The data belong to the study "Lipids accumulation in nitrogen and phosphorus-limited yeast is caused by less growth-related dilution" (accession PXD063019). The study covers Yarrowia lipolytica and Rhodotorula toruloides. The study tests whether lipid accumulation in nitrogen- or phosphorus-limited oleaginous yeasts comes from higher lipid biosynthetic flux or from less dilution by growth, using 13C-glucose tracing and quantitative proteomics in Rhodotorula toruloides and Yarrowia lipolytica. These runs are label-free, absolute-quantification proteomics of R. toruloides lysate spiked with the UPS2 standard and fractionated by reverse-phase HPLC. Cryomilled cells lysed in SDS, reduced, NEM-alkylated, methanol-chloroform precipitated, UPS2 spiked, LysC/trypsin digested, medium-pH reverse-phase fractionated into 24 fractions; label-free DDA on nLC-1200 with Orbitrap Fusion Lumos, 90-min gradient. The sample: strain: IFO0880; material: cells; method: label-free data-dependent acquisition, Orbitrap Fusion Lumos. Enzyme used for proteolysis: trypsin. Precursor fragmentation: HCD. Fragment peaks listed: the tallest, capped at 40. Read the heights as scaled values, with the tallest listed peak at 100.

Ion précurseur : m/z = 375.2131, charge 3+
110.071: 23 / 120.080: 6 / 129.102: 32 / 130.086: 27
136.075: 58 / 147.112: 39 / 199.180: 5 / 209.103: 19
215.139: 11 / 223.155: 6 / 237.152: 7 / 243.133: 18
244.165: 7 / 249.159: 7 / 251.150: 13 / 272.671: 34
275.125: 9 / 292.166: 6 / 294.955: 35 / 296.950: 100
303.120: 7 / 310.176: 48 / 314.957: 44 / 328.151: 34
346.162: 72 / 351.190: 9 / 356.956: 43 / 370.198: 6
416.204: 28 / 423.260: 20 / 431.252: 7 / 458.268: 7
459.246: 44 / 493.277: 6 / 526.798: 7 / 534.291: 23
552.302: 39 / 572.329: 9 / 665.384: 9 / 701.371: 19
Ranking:
1) AHHLIELYK (confidence 0.99)
Mods: none
Chemical formula: C53H82N14O13
Monoisotopic mass: 1122.6186 Da
Error: -1.0 ppm
Cleavages seen: 8 of 8
Ions assigned: y1 147.112, y2 310.176, y3 423.260, y4 552.302, y5 665.384, y7(2+) 458.268, y8(2+) 526.798, b2 209.103, b3 346.162, b4 459.246, b5 572.329, b6 701.371, b6(2+) 351.190, y1-18 129.102, y1-17 130.086, y2-18 292.166, y4-18 534.291, b3-18 328.151, a4 431.252, int IE-28 215.139, int HL-28 223.155, int IE 243.133, int HL 251.150, int HH 275.125, int HLIE 493.277, imm. H 110.071, imm. Y 136.075